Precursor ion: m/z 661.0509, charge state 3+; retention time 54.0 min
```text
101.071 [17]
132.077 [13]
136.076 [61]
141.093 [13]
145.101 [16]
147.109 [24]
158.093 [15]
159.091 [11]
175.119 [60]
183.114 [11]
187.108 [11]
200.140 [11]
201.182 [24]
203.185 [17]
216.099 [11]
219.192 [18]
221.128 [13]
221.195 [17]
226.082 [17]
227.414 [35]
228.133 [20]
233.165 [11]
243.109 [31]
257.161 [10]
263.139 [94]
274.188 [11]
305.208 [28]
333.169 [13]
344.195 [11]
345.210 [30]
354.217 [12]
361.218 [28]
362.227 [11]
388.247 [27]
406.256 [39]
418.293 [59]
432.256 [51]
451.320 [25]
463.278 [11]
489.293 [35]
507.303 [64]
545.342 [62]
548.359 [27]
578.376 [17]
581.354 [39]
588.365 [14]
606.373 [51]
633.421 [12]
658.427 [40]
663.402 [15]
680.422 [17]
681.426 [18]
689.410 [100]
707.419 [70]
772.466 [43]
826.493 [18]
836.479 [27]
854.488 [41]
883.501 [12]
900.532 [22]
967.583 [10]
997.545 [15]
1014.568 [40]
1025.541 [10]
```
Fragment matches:
| m/z | ion |
|---|---|
| 101.071 | Imm-Q |
| 158.093 | y1-17 |
| 175.119 | y1 |
| 187.108 | int(SV) |
| 200.140 | int(IN-28) |
| 228.133 | int(IN) |
| 243.109 | int(NQ) |
| 257.161 | y2-17 |
| 274.188 | y2 |
| 344.195 | y3-17 |
| 361.218 | y3 |
| 406.256 | b1 |
| 432.256 | y4 |
| 489.293 | b2-18 |
| 507.303 | b2 |
| 545.342 | y5 |
| 578.376 | a3 |
| 588.365 | b3-18 |
| 606.373 | b3 |
| 658.427 | y6 |
| 689.410 | b4-18 |
| 707.419 | b4 |
| 772.466 | y7 |
| 826.493 | a5 |
| 836.479 | b5-18 |
| 854.488 | b5 |
| 883.501 | y8-17 |
| 900.532 | y8 |
| 967.583 | b6 |
| 997.545 | y9-17 |
| 1014.568 | y9 |
Likeliest peptide: (itraq8)-TTVTFINQNLLASVR, probability 0.99
Modifications: an iTRAQ 8-plex tag on the N-terminus | Elemental formula: C81[13C]7H149N24[15N]O26 | Calculated mass: 1980.1311 Da | Matched intensity: 57% | Bond coverage: 14 of 14 | Order not shown by the fragments: none

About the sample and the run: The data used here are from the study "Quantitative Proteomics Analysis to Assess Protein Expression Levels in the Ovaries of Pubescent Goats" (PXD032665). The sample derives from Capra hircus. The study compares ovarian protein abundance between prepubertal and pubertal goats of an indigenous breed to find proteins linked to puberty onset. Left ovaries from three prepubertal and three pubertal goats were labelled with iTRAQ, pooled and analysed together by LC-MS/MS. Experimental condition: strain: Anhui white goat; material: ovary; itraq mix: prepubertal and pubertal ovaries. Enzyme: trypsin. Instrument | Q Exactive HF.